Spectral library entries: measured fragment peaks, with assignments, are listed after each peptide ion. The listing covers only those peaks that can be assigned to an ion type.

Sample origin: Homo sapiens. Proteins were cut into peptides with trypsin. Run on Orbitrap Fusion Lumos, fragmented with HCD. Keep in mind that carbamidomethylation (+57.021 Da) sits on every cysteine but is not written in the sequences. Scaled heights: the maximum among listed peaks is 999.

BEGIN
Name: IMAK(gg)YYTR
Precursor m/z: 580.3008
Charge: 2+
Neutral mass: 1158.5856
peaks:
217.137,510 [a(2)]
245.131,122 [b(2)]
439.231,113 [y(3)]
458.237,114 [y(6)^2+]
602.295,301 [y(4)]
844.438,165 [y(5)]
915.469,999 [y(6)]
1046.505,322 [y(7)]
END
Conf.: almost certain

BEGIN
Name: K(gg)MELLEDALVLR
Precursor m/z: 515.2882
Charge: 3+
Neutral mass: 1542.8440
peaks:
175.119,311 [y(1)]
288.202,375 [y(2)]
387.272,999 [y(3)]
500.355,712 [y(4)]
571.390,438 [y(5)]
686.418,667 [y(6)]
729.409,448 [b(5)]
797.454,390 [y(7)-H2O]
815.465,675 [y(7)]
973.462,294 [b(7)]
END
Conf.: almost certain